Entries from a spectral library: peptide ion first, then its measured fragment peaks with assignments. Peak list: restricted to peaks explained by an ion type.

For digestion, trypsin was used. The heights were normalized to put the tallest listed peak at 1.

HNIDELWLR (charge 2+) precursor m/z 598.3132
[110.0709,1.00] immonium H / [159.0913,0.04] immonium W / [175.1165,0.12] y(1)+ / [224.1146,0.03] a(2)+ / [235.0825,0.07] b(2)-NH3+ / [252.1093,0.27] b(2)+ / [347.1830,0.06] b(3)-H2O+ / [365.1938,0.03] b(3)+ /
[457.2580,0.02] y(3)-NH3+ / [474.2834,0.04] y(3)+ / [480.2193,0.03] b(4)+ / [587.3656,0.09] y(4)+ / [609.2587,0.03] b(5)+ / [716.4105,0.22] y(5)+ / [722.3467,0.04] b(6)+ / [831.4383,0.27] y(6)+ /
[944.5200,0.44] y(7)+ / [1041.5380,0.11] y(8)-NH3+ / [1058.5627,0.73] y(8)+ / [1195.6233,0.51] parent+
Conf.: 99%

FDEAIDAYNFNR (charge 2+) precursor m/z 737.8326
[120.0806,0.41] immonium F / [136.0745,0.08] immonium Y / [235.1080,0.16] a(2)+ / [245.0758,0.08] internal DE / [263.1030,0.38] b(2)+ / [316.1135,0.19] internal DEA / [392.1458,0.23] b(3)+ / [463.1820,0.20] b(4)+ /
[533.2460,0.05] y(4)-NH3+ / [550.2739,0.12] y(4)+ / [713.3357,0.24] y(5)+ / [784.3738,0.48] y(6)+ / [882.3754,0.06] y(7)-NH3+ / [899.4012,1.00] y(7)+ / [1012.4850,0.47] y(8)+ / [1083.5226,0.29] y(9)+ /
[1212.5646,0.15] y(10)+ / [1327.5859,0.07] y(11)+
Conf.: 99%

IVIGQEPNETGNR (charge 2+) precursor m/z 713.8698
[101.0700,0.11] immonium Q / [175.1193,0.07] y(1)+ / [299.1723,0.13] internal IGQ / [447.2346,0.08] y(4)+ / [787.3705,1.00] y(7)+ / [898.4050,0.06] y(8)-H2O+ / [916.4148,0.28] y(8)+ / [1044.4709,0.12] y(9)+ /
[1084.4674,0.09] y(10)-NH3+ / [1101.4933,0.72] y(10)+ / [1214.5786,0.44] y(11)+
Conf.: 99%

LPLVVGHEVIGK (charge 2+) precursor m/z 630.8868
[110.0710,0.20] immonium H / [129.1016,0.91] y(1)-H2O+ / [204.1342,0.21] y(2)+ / [211.1435,0.29] b(2)+ / [310.2106,0.16] internal PLV / [317.2185,0.09] y(3)+ / [574.3460,1.00] y(11)++ / [739.4108,0.49] y(7)+ /
[838.4807,0.66] y(8)+ / [937.5480,0.38] y(9)+ / [944.5571,0.22] b(9)+ / [1050.6342,0.39] y(10)+ / [1057.6403,0.21] b(10)+
Conf.: 99%

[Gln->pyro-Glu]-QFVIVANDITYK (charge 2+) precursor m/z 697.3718
[120.0806,0.35] immonium F / [129.1014,0.34] y(1)-H2O+ / [136.0752,0.23] immonium Y / [147.1127,0.21] y(1)+ / [330.1797,0.17] a(3)+ / [358.1764,0.46] b(3)+ / [411.2262,0.29] y(3)+ / [443.2668,0.18] a(4)+ /
[471.2622,0.22] b(4)+ / [753.3822,0.19] y(6)+ / [824.4151,1.00] y(7)+ / [923.4840,0.80] y(8)+ / [1036.5522,0.21] y(9)+
Conf.: 99%